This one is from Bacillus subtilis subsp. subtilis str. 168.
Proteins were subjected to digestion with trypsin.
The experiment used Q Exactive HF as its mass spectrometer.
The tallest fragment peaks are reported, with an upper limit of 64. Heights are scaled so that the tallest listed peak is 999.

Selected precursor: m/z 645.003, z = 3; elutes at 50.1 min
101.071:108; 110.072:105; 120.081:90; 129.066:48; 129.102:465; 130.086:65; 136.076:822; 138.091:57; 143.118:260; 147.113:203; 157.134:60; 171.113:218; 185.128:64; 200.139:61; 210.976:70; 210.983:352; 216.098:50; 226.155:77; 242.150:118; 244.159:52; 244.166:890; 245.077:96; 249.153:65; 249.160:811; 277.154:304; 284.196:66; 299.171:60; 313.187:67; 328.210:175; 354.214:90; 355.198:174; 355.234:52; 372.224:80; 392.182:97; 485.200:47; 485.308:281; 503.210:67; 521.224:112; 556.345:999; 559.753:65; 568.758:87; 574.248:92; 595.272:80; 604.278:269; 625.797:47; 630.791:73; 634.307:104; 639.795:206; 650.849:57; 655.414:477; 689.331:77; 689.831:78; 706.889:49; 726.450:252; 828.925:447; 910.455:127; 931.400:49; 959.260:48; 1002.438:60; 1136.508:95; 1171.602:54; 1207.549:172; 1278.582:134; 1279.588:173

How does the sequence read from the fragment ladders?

Precursor record: m/z 645.003 | charge 3+ | neutral mass 1931.987 Da.

The y series goes from the C-terminus, and its starting value is water plus a proton (19.018):
y1 147.113: +128.095 = K
y2 244.166: +97.053 = P
y3 372.224: +128.058 = Q
y4 485.308: +113.084 = L/I
y5 556.345: +71.037 = A
y6 655.414: +99.069 = V
y7 726.450: +71.036 = A
y? 1171.602: +445.152 = an unread stretch
End of the y ladder to MH+: 761.39 = an unread stretch

Series: b; read from: N-terminus; start: a proton (1.007):
b2 277.154: +276.147 = a gap that fits L/I + Y (order open)
b3 392.182: +115.028 = D
b4 521.224: +129.042 = E
b5 634.307: +113.083 = L/I
b? 1136.508: +502.201 = an unread stretch
b? 1207.549: +71.041 = A
b? 1278.582: +71.033 = A

Given the precursor mass, the b ion at 634.307 and the y ion at 1171.602 break bonds that are 128.09 apart: K
Given the precursor mass, the b ion at 1136.508 and the y ion at 1171.602 break bonds that are 374.11 apart: an unread stretch

These singly charged ions give only part of the sequence: (276.147 Da)DELK(374.11 Da)AAVALQPK. Any L could be I.

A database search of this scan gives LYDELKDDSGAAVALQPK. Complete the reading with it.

The gap of 276.147 is LY, calculated 276.147.
The gap of 374.11 is DDSG, calculated 374.107.
Total: 1931.984 Da calculated, 1931.987 Da from the precursor.

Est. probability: 99%
Fragment matches: 147.11: y1; 244.17: y2; 372.22: y3; 485.31: y4; 556.35: y5; 655.41: y6; 328.21: y6 2+; 726.45: y7; 1171.60: y12; 706.89: y14 2+; 828.93: y16 2+; 910.46: y17 2+; 277.15: b2; 392.18: b3; 521.22: b4; 634.31: b5; 1136.51: b10; 568.76: b10 2+; 1207.55: b11; 604.28: b11 2+; 1278.58: b12; 639.80: b12 2+; 689.33: b13 2+; 129.10: y1-H2O; 130.09: y1-NH3; 226.16: y2-H2O; 354.21: y3-H2O; 355.20: y3-NH3; 503.21: b4-H2O; 559.75: b10-H2O 2+; 595.27: b11-H2O 2+; 630.79: b12-H2O 2+; 249.16: a2; 129.07: int. GA; 143.12: int. AV-CO; 157.13: int. AL-CO; 171.11: int. AV; 185.13: int. AL; 216.10: int. SGA; 242.15: int. LQ; 245.08: int. DE; 284.20: int. VAL; 299.17: int. GAAV; 313.19: int. ALQ; 355.23: int. AVAL; 101.07: imm Q; 136.08: imm Y; 689.83: b13 2+ 13C; 1279.59: b12 13C